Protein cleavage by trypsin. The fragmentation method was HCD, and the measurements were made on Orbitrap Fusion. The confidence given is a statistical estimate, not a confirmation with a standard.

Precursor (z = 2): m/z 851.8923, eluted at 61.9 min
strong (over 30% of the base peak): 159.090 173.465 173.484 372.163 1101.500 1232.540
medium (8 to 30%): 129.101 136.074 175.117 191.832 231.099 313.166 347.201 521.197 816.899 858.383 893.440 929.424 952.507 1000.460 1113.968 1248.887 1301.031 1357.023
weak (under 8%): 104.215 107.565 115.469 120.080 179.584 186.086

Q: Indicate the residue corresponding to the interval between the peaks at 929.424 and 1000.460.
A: Difference 71.036, in line with alanine (A) (residue mass 71.037).

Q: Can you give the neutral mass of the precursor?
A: (m/z − 1.00728) × 2 = 1701.770 Da.

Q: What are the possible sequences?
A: ANWVMTAAHC(cam)VDTAR (confident)

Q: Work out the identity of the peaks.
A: {"159.090": "immonium W", "175.117": "y1+", "186.086": "b2+", "347.201": "y3+", "372.163": "b3+", "858.383": "y7+", "929.424": "y8+", "1000.460": "y9+", "1101.500": "y10+", "1232.540": "y11+"}

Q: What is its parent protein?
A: pancreatic elastase (ROHU_002227, A0A498NIE7), residues 66 to 80.